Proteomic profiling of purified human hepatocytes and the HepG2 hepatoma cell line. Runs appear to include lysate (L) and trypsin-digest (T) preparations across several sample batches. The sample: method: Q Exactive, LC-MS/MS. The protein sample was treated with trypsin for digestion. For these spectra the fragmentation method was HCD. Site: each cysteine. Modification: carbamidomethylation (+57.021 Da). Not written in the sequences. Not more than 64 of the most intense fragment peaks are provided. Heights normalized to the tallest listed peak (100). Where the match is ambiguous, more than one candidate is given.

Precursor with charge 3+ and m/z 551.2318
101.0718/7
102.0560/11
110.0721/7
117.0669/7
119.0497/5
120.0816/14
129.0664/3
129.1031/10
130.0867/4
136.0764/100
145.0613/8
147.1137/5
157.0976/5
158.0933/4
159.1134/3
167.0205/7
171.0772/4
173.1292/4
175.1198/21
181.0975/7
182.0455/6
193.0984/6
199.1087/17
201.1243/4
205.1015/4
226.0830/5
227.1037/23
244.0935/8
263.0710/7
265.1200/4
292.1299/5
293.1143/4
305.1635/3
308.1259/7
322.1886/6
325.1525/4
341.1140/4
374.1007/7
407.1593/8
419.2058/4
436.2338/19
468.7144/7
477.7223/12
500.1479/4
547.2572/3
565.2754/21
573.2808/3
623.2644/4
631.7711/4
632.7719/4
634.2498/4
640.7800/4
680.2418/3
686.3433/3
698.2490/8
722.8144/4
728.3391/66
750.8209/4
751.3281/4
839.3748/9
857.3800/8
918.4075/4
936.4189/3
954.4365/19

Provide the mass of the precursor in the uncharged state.
Subtract 1.00728 from the m/z and multiply the result by 3: 1650.674 Da.

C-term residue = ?
R = arginine.

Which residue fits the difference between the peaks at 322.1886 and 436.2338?
The spacing comes out at 114.0452. That corresponds to asparagine (N), residue mass 114.0429.

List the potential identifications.
1) SGYQDM[Oxidation]PEYENFR	firm, 99%

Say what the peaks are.
101.0718  imm Q
102.0560  imm E
117.0669  a2+
120.0816  imm F
136.0764  imm Y
145.0613  b2+
158.0933  y1-NH3+
175.1198  y1+
199.1087  internal PE-CO
227.1037  internal PE
244.0935  internal QD
263.0710  internal DM[Oxidation]
265.1200  internal EY-CO
292.1299  internal YQ
293.1143  internal EY
305.1635  y2-NH3+
308.1259  b3+
322.1886  y2+
407.1593  internal YQD
419.2058  y3-NH3+
436.2338  y3+
468.7144  y7-H2O++
477.7223  y7++
565.2754  y4+
634.2498  b6-CH4SO+
680.2418  b6-H2O+
698.2490  b6+
728.3391  y5+
839.3748  y6-H2O+
857.3800  y6+
936.4189  y7-H2O+
954.4365  y7+

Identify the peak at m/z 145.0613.
It is b2+ at m/z 145.0613: the first 2 residues (SG), charge 1+.

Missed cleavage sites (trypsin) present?
Missed cleavages: none.